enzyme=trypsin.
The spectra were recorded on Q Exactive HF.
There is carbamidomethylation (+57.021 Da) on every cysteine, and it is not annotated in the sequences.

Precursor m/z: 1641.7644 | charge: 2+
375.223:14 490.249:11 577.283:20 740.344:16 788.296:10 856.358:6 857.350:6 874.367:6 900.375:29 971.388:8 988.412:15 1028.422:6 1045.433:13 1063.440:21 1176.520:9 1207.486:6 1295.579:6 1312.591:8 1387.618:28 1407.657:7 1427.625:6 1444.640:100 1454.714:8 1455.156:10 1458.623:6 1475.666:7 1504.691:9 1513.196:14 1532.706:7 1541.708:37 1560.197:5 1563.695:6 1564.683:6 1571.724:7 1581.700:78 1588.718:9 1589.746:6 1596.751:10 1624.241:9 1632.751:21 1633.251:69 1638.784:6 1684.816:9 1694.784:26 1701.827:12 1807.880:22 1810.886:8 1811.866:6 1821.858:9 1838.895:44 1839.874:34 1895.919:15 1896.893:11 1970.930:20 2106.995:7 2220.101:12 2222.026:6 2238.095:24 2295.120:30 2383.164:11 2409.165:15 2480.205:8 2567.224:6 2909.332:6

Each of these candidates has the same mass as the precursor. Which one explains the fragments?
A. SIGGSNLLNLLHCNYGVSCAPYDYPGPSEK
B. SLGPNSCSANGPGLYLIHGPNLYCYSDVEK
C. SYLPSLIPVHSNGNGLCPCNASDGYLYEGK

B - SLGPNSCSANGPGLYLIHGPNLYCYSDVEK.

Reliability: 99%
Peak assignments:
m/z 375.223: y3
m/z 490.249: y4
m/z 577.283: y5
m/z 740.344: y6
m/z 856.358: b9-H2O
m/z 857.350: b9-NH3
m/z 874.367: b9
m/z 900.375: y7
m/z 971.388: b10-NH3
m/z 988.412: b10
m/z 1028.422: b11-NH3
m/z 1045.433: b11
m/z 1063.440: y8
m/z 1176.520: y9
m/z 1295.579: b14-NH3
m/z 1312.591: b14
m/z 1387.618: y11
m/z 1407.657: y25²⁺
m/z 1427.625: y12-NH3
m/z 1444.640: y12
m/z 1458.623: b15-NH3
m/z 1475.666: b15
m/z 1504.691: y27-NH3²⁺
m/z 1513.196: y27²⁺
m/z 1532.706: y28-H2O²⁺
m/z 1541.708: y28²⁺
m/z 1560.197: b29-NH3²⁺
m/z 1563.695: y13-H2O
m/z 1564.683: y13-NH3
m/z 1571.724: b16-NH3
m/z 1581.700: y13
m/z 1588.718: b16
m/z 1589.746: y29-NH3²⁺
m/z 1632.751: precursor-H2O²⁺
m/z 1633.251: precursor-NH3²⁺
m/z 1684.816: b17-NH3
m/z 1694.784: y14
m/z 1701.827: b17
m/z 1807.880: y15
m/z 1810.886: a18
m/z 1821.858: b18-NH3
m/z 1838.895: b18
m/z 1895.919: b19
m/z 1970.930: y16
m/z 2106.995: b21
m/z 2220.101: b22
m/z 2238.095: y19
m/z 2295.120: y20
m/z 2383.164: b23
m/z 2409.165: y21
m/z 2480.205: y22
m/z 2567.224: y23